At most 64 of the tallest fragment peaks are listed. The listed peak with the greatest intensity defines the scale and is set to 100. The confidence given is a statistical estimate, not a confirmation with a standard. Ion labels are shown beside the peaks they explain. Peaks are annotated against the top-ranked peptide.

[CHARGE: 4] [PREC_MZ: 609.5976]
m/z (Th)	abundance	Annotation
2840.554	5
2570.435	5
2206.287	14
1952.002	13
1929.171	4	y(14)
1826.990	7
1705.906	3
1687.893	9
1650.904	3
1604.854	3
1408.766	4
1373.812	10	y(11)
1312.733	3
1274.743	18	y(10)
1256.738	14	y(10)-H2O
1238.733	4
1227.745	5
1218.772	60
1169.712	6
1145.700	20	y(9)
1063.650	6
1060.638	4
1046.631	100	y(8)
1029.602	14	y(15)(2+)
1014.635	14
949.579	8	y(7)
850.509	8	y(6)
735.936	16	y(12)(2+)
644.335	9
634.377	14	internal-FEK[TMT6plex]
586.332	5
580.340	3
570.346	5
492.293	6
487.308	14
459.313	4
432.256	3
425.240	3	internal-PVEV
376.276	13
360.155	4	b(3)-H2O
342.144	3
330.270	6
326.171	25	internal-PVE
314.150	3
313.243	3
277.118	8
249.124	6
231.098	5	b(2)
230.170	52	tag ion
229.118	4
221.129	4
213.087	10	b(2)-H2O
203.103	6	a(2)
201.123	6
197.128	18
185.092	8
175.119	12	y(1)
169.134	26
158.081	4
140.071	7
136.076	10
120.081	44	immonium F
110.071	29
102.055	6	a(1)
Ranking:
1. ETFEK[TMT6plex]TPVEVPVGGFK[TMT6plex]GR, 99%
PTMs: a TMT 6/10/11-plex tag on K5 and a TMT 6/10/11-plex tag on K16 | Share of listed intensity explained: 51% | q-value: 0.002 | Species: Homo sapiens | Order not shown by the fragments: E1-T2, K5-T6, G13-G17

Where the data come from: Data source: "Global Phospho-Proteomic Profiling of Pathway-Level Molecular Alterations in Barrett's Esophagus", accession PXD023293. organism=Homo sapiens. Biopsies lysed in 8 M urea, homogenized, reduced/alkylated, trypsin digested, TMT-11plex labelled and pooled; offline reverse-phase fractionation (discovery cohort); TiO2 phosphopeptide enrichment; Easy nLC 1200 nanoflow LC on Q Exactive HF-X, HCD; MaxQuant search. Conditions of this sample: material: esophageal biopsy; multiplexed: Barrett's esophagus, paired adjacent normal and non-Barrett's control biopsies. The proteins underwent trypsin digestion. Data were collected on Q Exactive HF-X. The peak lists were processed by MaxQuant, which moves fragments of known charge to their 1+ m/z.